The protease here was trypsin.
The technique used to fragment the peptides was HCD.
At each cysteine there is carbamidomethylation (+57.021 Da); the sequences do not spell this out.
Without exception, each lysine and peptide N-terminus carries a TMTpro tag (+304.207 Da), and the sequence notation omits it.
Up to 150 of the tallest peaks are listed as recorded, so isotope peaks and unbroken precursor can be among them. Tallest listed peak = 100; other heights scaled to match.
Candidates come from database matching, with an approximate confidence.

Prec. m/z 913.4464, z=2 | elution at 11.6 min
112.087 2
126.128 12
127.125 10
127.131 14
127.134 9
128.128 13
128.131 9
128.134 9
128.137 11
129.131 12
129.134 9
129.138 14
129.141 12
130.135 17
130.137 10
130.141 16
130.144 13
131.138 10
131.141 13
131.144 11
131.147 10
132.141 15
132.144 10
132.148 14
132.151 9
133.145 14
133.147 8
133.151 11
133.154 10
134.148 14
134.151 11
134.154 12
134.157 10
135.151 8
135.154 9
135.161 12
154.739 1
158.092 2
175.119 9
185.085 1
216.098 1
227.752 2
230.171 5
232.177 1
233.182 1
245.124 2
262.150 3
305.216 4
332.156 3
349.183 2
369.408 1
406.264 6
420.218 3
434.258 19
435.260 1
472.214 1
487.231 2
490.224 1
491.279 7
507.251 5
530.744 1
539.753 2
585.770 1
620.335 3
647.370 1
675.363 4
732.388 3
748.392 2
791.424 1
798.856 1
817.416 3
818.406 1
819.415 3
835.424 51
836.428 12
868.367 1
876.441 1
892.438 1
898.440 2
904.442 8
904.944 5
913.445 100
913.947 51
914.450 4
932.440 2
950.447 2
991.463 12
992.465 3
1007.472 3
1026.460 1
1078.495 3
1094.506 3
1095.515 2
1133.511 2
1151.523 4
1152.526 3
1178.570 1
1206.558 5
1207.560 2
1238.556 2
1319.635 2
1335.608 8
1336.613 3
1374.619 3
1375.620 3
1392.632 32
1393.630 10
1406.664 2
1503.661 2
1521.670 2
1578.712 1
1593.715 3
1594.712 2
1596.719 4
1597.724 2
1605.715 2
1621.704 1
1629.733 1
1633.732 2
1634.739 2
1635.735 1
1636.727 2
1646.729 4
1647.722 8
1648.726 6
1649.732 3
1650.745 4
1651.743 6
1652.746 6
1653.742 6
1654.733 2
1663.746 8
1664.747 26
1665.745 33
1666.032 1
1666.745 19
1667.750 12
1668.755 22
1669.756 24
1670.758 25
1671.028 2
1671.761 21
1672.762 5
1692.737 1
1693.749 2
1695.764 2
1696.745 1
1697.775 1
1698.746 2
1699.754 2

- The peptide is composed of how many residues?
  16 residues in total.

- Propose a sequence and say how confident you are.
    EGPSGSGDSQLSASSR	99%

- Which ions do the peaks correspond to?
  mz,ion
112.09,imm(R-17)
126.13,tag reporter
127.13,tag reporter
127.13,tag reporter
127.13,tag reporter
128.13,tag reporter
128.13,tag reporter
128.13,tag reporter
128.14,tag reporter
129.13,tag reporter
129.13,tag reporter
129.14,tag reporter
129.14,tag reporter
130.14,tag reporter
130.14,tag reporter
130.14,tag reporter
130.14,tag reporter
131.14,tag reporter
131.14,tag reporter
131.14,tag reporter
131.15,tag reporter
132.14,tag reporter
132.14,tag reporter
132.15,tag reporter
132.15,tag reporter
133.15,tag reporter
133.15,tag reporter
133.15,tag reporter
133.15,tag reporter
134.15,tag reporter
134.15,tag reporter
134.15,tag reporter
134.16,tag reporter
135.15,tag reporter
135.15,tag reporter
135.16,tag reporter
158.09,y1-17
175.12,y1
216.10,SQ internal
245.12,y2-17
262.15,y2
305.22,intact tag
332.16,y3-17
349.18,y3
406.26,a1
420.22,y4
434.26,b1
435.26,b1 M+1
490.22,y5-17
491.28,b2
507.25,y5
620.34,y6
647.37,a4
675.36,b4
732.39,b5
748.39,y7
791.42,a6
817.42,y8-18
818.41,y8-17
819.42,b6
835.42,y8
836.43,y8 M+1
876.44,b7
904.44,prec-18(2+)
904.94,prec-18(2+) M+1
913.45,prec(2+)
913.95,prec(2+) M+1
914.45,prec(2+) M+2
932.44,y9-18
950.45,y9
991.46,b8
992.47,b8 M+1
1007.47,y10
1078.50,b9
1094.51,y11
1095.52,y11 M+1
1133.51,y12-18
1151.52,y12
1152.53,y12 M+1
1206.56,b10
1207.56,b10 M+1
1238.56,y13
1319.64,b11
1335.61,y14
1336.61,y14 M+1
1374.62,y15-18
1375.62,y15-18 M+1
1392.63,y15
1393.63,y15 M+1
1406.66,b12